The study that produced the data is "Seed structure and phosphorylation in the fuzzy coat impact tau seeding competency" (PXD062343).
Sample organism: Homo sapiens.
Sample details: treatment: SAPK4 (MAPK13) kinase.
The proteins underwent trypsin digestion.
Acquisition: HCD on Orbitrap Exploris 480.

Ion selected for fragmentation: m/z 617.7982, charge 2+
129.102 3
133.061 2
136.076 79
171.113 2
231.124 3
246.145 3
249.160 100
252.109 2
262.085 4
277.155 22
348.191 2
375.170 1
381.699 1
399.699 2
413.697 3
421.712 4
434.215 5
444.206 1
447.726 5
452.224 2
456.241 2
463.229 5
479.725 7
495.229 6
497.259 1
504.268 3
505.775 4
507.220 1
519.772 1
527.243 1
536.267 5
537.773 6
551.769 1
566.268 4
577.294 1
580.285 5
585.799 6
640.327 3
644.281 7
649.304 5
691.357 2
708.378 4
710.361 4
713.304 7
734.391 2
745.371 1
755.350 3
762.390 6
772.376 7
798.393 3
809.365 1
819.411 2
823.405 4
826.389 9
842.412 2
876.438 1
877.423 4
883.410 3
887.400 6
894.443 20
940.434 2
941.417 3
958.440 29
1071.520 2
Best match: YIADKHNM(ox)LGG (prob. 0.99)
Modifications: oxidation on M8
Calculated mass: 1233.5812 Da
Precursor mass error: +0.5 ppm
Intensity explained: 80%
Bonds covered: 10 of 10
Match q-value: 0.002
Protein: Glutathione S-transferase class-mu 26 kDa isozyme (P08515)
Residues: 74-84
Cleavage: one end was not made by the enzyme
Order not fixed by the main ion series: none
Assignments:
y2	133.061
y3	246.145
y5	507.220
y6	644.281
y7	772.376
y8	887.400
y8(2+)	444.206
y9	958.440
y9(2+)	479.725
y10	1071.520
y10(2+)	536.267
b2	277.155
b3	348.191
b7	842.412
b7(2+)	421.712
b8(2+)	495.229
b9(2+)	551.769
b10(2+)	580.285
y4-H2O	375.170
y7-CH4SO	708.378
y7-NH3	755.350
y8-CH4SO	823.405
y9-CH4SO	894.443
y9-H2O	940.434
y9-NH3	941.417
y9-CH4SO(2+)	447.726
y10-CH4SO(2+)	504.268
b6-H2O	710.361
a2	249.160
prec-CH4SO(2+)	585.799
int LG	171.113
int HN	252.109
int NM(ox)	262.085
int ADKH	452.224
int KHNM(ox)	527.243
Imm-Y	136.076